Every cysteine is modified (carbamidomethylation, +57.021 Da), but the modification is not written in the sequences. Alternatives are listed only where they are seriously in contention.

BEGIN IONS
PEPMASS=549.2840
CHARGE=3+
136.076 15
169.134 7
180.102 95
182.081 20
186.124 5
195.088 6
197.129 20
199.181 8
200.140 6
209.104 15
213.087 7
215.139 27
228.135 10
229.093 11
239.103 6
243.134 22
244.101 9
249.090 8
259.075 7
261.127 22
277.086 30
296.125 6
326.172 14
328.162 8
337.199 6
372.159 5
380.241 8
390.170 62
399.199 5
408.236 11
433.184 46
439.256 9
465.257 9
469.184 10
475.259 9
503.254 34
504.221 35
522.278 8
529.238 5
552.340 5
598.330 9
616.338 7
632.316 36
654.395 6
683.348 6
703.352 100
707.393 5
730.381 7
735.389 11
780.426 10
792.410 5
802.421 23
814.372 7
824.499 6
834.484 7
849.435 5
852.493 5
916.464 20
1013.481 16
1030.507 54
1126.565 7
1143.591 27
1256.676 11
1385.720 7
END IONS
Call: IM(+15.99)ELINNVAKAHGGY
Conf.: confident
Modified residues: oxidation on M2 | Formula: C72H116N20O22S | Error: +0.5 ppm | Intensity explained: 78% | Bond coverage: 13 of 14 | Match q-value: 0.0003 | Protein's organism: Caenorhabditis elegans | Stretches of unproven order: I1-M2
Peak labels:
* 703.352 = y7
* 390.170 = b3
* 1030.507 = y10
* 433.184 = y4
* 632.316 = y6
* 504.221 = y5
* 503.254 = b4
* 277.086 = int M(+15.99)E
* 215.139 = int EL-CO
* 1143.591 = y11
* 802.421 = y8
* 243.134 = int EL
* 261.127 = b2
* 182.081 = y1
* 197.129 = b2-CH4SO
* 916.464 = y9
* 1013.481 = y10-NH3
* 209.104 = int AH
* 136.076 = immonium Y
* 326.172 = b3-CH4SO
* 229.093 = int NN
* 408.236 = int AKAH
* 1256.676 = y12
* 228.135 = int IN
* 780.426 = b7-CH4SO
* 475.259 = a4
* 439.256 = b4-CH4SO
* 598.330 = b5-H2O
* 249.090 = int M(+15.99)E-CO
* 328.162 = int NNV
* 1126.565 = y11-NH3
* 1385.720 = y13
* 616.338 = b5
* 259.075 = int M(+15.99)E-H2O
* 730.381 = b6
* 337.199 = int KAH
* 239.103 = y2
* 195.088 = int HG
* 296.125 = y3
* 200.140 = int AK
* 552.340 = b5-CH4SO
* 399.199 = int NNVA
* 372.159 = b3-H2O

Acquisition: This sample is of Caenorhabditis elegans origin. Conditions of this sample: strain: syp-4::ha(ie29); gfp::cosa-1(meIs8); genotype: HA-tagged SYP-4, GFP-tagged COSA-1; material: meiotic nuclei from germline; time: young adult (48 hours after L1); medium: peptone-enriched nematode growth medium with E. coli OP50; treatment: bait: anti-HA antibody (SYP-4::HA); extract: anti-HA immunoprecipitation, in-gel digestion. Cleavage enzyme: chymotrypsin.